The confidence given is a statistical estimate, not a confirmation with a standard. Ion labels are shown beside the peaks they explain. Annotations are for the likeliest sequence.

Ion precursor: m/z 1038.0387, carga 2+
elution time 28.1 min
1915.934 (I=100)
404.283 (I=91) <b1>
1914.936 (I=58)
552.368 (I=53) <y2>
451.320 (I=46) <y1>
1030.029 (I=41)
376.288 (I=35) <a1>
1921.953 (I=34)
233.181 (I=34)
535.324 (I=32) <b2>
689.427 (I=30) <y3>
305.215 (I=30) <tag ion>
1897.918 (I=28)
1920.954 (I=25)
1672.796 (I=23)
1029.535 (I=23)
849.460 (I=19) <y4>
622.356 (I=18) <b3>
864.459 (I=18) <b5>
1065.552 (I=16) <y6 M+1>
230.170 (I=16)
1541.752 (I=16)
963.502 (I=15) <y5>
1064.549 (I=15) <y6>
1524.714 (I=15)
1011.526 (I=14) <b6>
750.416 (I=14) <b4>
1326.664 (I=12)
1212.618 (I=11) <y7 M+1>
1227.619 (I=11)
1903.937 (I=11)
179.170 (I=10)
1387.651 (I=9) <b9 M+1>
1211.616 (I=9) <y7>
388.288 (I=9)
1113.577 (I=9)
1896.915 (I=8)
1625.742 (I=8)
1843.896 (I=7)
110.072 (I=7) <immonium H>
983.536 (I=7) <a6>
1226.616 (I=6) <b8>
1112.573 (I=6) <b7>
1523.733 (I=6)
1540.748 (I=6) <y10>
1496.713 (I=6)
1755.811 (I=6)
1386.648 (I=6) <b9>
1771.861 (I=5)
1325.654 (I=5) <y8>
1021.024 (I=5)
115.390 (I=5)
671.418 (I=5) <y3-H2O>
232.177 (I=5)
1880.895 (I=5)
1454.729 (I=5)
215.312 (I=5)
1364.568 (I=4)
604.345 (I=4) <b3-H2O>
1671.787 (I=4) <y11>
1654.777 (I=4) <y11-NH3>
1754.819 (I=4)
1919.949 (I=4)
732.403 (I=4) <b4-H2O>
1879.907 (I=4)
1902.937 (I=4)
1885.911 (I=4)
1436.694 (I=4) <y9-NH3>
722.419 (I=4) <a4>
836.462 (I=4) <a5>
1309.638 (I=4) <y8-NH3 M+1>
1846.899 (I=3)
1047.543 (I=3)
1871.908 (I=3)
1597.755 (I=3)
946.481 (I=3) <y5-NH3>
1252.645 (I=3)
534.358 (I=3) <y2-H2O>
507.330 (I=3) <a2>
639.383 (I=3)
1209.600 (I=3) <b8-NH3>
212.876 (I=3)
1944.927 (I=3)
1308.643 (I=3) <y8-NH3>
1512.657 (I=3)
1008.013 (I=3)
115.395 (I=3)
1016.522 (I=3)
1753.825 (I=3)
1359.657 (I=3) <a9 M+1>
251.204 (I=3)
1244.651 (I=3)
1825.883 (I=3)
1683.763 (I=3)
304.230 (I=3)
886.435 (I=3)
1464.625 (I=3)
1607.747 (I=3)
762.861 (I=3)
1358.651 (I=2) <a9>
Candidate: [+304.2071]-VMSQNFTNC[+57.0215]HTK[+304.2071]
Reliability: secure
Elemental formula: C76[13C]14H145N21[15N]4O26S2; Mass error: +2.1 ppm; Intensity explained: 48%; Backbone bonds with an ion: 11 of 11; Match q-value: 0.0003; Observed mass: 2074.063 Da; Stretches of unproven order: none

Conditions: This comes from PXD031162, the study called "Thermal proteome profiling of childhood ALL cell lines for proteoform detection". Organism of origin: Homo sapiens. Thermal proteome profiling of 20 childhood B cell precursor acute lymphoblastic leukemia cell lines was used to detect functional proteoform groups from peptide melting curves and to link proteoform thermal stability to drug sensitivity. Each TMTpro 16-plex set combines eight heating temperatures (41–63 °C) of two cell lines and was deeply fractionated by HiRIEF before LC-MS/MS. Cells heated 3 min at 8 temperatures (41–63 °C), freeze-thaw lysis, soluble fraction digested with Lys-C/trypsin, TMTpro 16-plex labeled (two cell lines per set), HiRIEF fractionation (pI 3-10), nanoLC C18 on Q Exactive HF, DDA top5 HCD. enzyme=trypsin. These are HCD spectra acquired on Q Exactive HF.